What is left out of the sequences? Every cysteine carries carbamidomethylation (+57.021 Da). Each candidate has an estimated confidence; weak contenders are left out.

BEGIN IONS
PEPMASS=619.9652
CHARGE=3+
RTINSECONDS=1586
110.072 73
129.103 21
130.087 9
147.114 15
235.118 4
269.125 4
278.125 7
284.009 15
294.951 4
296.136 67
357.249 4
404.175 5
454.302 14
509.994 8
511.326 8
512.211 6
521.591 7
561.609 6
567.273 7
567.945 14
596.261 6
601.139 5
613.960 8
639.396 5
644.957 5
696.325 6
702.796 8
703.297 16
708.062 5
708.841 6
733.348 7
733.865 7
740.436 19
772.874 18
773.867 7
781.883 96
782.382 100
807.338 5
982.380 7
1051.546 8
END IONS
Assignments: 147.114 [y1]; 357.249 [y3]; 454.302 [y4]; 511.326 [y5]; 740.436 [y7]; 1051.546 [y10]; 733.348 [y14 2+]; 781.883 [y15 2+]; 521.591 [y15 3+]; 567.273 [y16 3+]; 296.136 [b3]; 807.338 [b8]; 404.175 [b8 2+]; 702.796 [b14 2+]; 129.103 [y1-H2O]; 130.087 [y1-NH3]; 696.325 [y13-NH3 2+]; 772.874 [y15-H2O 2+]; 278.125 [b3-H2O]; 613.960 [p-H2O 3+]; 235.118 [int. HP]; 269.125 [int. PGN]; 512.211 [int. PGNQD]; 110.072 [imm H]; 782.382 [y15 2+ M+1]
Top hit: TGHPGNQDSSHTQGPPLK
Estimated probability: 90%
Mods: none | Chemical formula: C77H120N26O28 | Share of listed intensity explained: 82% | Cleavages seen: 9 of 17 | Source protein: Cyclin-dependent kinase 8 (CDK8, P49336) | Protein's organism: Homo sapiens | Precursor neutral mass: 1856.874 Da

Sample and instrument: The specimen is from Homo sapiens. Dissociation method: HCD.